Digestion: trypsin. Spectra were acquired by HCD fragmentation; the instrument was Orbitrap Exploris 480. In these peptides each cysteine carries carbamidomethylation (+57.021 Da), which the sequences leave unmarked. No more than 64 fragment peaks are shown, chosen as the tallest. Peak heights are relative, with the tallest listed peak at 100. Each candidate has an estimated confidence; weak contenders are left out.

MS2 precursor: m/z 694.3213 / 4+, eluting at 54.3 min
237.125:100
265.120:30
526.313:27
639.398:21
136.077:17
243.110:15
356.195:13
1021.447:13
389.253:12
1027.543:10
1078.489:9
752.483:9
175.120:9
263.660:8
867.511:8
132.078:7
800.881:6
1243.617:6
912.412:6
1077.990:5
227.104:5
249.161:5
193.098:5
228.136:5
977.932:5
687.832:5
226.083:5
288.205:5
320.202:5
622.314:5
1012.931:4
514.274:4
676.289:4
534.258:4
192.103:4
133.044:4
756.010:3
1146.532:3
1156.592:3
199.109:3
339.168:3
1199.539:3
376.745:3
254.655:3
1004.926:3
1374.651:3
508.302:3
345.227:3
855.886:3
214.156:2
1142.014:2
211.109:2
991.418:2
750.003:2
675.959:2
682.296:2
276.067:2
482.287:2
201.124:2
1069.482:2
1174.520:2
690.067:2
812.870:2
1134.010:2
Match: no peptide assigned
Measured neutral mass: 2773.256 Da